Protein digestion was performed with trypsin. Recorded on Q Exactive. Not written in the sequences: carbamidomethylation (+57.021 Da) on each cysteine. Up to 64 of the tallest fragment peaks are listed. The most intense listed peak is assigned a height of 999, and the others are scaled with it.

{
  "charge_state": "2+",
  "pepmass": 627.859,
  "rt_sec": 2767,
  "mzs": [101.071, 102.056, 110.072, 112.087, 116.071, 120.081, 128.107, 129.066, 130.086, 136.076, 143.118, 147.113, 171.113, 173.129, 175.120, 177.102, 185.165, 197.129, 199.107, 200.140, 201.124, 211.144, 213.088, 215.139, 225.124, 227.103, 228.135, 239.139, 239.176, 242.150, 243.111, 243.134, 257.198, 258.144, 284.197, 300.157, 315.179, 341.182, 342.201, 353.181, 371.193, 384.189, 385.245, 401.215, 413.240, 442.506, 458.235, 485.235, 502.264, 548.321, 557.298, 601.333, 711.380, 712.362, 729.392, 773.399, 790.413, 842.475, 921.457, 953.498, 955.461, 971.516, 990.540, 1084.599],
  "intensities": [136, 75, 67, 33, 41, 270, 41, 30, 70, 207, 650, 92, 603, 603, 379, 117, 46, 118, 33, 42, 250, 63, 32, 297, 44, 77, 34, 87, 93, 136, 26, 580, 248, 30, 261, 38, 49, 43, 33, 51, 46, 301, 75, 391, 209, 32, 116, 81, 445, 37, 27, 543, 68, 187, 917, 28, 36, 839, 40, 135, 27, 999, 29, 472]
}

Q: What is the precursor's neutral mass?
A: 1253.703 Da; that is (m/z − 1.00728) times 2.

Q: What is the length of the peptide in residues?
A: It contains 11 residues.

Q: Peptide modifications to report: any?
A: No, there is none to report.

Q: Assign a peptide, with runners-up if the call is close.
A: AVIEIQVTPER
Probability: 99%

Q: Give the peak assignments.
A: 971.52 = y8 | 729.39 = y6 | 842.48 = y7 | 143.12 = a2 | 171.11 = b2 | 173.13 = internal VT-CO | 243.13 = internal IE | 601.33 = y5 | 1084.60 = y9 | 502.26 = y4 | 401.22 = y3 | 175.12 = y1 | 384.19 = y3-NH3 | 215.14 = internal IE-CO | 284.20 = b3 | 201.12 = internal VT | 413.24 = b4 | 712.36 = y6-NH3 | 101.07 = imm. Q | 242.15 = internal IQ | 953.50 = y8-H2O | 485.24 = y4-NH3 | 227.10 = internal PE | 102.06 = imm. E | 385.25 = a4 | 711.38 = y6-H2O | 353.18 = internal EIQ-H2O | 371.19 = internal EIQ | 225.12 = internal IE-H2O | 200.14 = internal QV-CO | 228.14 = internal QV | 112.09 = imm. R-NH3 | 199.11 = internal TP | 342.20 = internal VIE